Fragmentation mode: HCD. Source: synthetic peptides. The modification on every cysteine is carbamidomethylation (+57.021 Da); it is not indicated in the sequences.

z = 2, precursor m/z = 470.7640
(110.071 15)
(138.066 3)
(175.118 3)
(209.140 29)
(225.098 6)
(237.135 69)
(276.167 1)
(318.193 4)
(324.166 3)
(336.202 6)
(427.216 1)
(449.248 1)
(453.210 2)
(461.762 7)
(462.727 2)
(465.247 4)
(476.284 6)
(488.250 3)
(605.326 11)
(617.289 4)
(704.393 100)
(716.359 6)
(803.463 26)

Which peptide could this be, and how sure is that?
{"HVVESLTR": 0.99}

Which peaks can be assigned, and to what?
H immonium (110.071); y1 (175.118); a2 (209.140); b2 (237.135); y2 (276.167); b3-H2O (318.193); b3 (336.202); p-H2O++ (461.762); b4 (465.247); y4 (476.284); y5 (605.326); y6 (704.393); y7 (803.463)

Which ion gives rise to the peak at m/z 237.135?
m/z 237.135, ion b2, the first 2 residues (HV), charge 1+.

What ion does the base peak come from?
The peak at m/z 704.393 comes from y6, that is, the last 6 residues (VESLTR), charge 1+.

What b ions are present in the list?
b2, b3 and b4.

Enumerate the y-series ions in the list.
y1, y2, y4, y5, y6 and y7.